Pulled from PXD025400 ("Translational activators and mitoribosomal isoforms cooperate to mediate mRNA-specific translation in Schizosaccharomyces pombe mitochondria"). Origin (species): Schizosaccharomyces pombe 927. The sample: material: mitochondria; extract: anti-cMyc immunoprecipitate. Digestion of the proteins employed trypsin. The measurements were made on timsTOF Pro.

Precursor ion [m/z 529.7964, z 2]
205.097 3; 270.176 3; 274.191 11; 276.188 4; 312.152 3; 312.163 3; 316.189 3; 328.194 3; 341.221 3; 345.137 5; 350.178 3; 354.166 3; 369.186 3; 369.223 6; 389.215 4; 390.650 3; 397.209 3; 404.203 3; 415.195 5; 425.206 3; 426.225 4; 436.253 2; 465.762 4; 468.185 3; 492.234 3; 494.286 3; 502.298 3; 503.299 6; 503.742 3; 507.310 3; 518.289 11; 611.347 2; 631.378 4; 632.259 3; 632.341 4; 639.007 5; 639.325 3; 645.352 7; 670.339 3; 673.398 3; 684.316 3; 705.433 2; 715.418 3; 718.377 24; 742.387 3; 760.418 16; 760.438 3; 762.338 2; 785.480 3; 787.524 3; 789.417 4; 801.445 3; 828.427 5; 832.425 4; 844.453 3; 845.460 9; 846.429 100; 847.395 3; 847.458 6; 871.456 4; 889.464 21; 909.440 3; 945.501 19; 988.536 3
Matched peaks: 274.191 y2 +VR; 389.215 y3 +D; 502.298 y4 +L; 718.377 y6 +SE; 789.417 y7 +A; 846.429 y8 +G; 945.501 y9 +V; 270.176 b3 +LVG; 341.221 b4 +A; 828.427 y8-H2O
Proposed sequence: LVGASELDVR (99%)
Elemental formula: C45H79N13O16
Monoisotopic mass: 1057.5768 Da
Precursor mass error: +1.4 ppm
Share of listed intensity explained: 43%
Source protein: Carbamoyl phosphate synthase arginine-specific large chain, mitochondrial (arg4, O94313)
Location: 575-584
Observed mass: 1057.578 Da
Residues whose order the peaks leave open: S5-E6, V9-R10